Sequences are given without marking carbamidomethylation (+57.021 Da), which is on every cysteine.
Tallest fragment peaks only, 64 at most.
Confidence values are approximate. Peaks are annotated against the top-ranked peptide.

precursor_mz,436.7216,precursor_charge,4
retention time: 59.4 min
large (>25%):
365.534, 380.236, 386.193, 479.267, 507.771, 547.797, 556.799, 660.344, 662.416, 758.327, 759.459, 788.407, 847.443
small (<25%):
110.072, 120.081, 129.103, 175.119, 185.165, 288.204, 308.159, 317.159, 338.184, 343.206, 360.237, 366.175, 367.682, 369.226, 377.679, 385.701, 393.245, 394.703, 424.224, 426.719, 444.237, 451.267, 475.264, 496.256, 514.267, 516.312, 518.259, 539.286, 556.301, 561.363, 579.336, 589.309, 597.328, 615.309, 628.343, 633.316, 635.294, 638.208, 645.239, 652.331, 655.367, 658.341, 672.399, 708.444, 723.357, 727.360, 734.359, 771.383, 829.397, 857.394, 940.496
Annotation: {"y1 +R": 175.12, "y3 +GK": 360.24, "y4 +D": 475.26, "y6 +GQ": 660.34, "y7 +Q": 788.41, "y7^2": 394.70, "y8^2 +V": 444.24, "b3 +LDH": 366.18, "b7": 758.33, "b8 +V": 857.39, "b12^2": 635.29, "y3-NH3": 343.21, "y7-NH3": 771.38, "y7-H2O^2": 385.70, "y7-NH3^2": 386.19, "a3": 338.18, "a8": 829.40, "imm. H": 110.07, "imm. F": 120.08}
First choice: LDHMGFGVVQGQDGKR
Match confidence: 99%
Formula: C74H118N24O23S | Monoisotopic mass: 1742.8522 Da | Mass error: +2.9 ppm | Explained intensity: 31% | Cleavages seen: 8 of 15 | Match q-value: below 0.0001 | Residues whose order the peaks leave open: L1-H3, M4-G7, G11-Q12, G14-K15

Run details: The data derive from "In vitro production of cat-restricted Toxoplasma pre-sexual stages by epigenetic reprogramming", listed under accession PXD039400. Species listed for the study: Homo sapiens and Toxoplasma gondii RH. Sample details: strain: RH AP2XII-1 mAID / AP2XI-2 mAID; material: infected human foreskin fibroblast cells; genotype: AP2XII-1 and AP2XI-2 conditional double knockdown (auxin-inducible degron); treatment: indole-3-acetic acid (AP2 depletion); time: 48 h; medium: DMEM with 10% fetal bovine serum. The proteins underwent trypsin digestion. The mass spectrometer was Q Exactive HF.